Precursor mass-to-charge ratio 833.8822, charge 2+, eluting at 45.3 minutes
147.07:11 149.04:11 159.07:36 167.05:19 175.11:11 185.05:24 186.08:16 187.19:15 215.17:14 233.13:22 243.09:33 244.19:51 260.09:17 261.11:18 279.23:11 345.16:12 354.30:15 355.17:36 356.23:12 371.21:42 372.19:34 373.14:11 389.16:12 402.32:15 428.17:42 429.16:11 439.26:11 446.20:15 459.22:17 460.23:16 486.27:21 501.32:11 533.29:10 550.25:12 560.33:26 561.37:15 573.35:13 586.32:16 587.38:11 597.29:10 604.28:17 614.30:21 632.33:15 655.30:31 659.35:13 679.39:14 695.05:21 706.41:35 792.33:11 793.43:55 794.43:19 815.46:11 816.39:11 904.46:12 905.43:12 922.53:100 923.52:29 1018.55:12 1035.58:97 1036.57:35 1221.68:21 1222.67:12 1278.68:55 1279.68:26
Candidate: EMQGWIESGYNQPK
Conf.: secure, 99%
Modifications: none; Chemical formula: C73H107N19O24S; Calculated mass: 1665.7457 Da; Explained intensity: 61%; Cleavages seen: 10 of 13; Measured neutral mass: 1665.750 Da
Marked peaks:
ion	m/z
y1	147.07
y2	244.19
y4	486.27
y6	706.41
y7	793.43
y8	922.53
y9	1035.58
y10	1221.68
y11	1278.68
b2	261.11
b3	389.16
b4	446.20
b5	632.33
y3-H2O	354.30
y8-H2O	904.46
b2-H2O	243.09
b3-H2O	371.21
b4-H2O	428.17
b5-H2O	614.30
a2	233.13
a5	604.28
b9 or y9-NH3	1018.55
immonium W	159.07
y7 M+1	794.43
y8 M+1	923.52
y9 M+1	1036.57
y10 M+1	1222.67
y11 M+1	1279.68

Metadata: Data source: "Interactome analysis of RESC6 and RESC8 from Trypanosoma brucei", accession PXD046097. Taxon: Trypanosoma brucei. The sample: strain: procyclic form 29-13; material: mitochondrial extract; extract: streptavidin pulldown of biotinylated proteins; genotype: RESC6-TurboID, RESC14 RNAi. Digestion was done with trypsin. Instrument = Orbitrap Fusion Lumos; fragmentation = HCD. Fragment masses are of low resolution, good to about 0.5 m/z.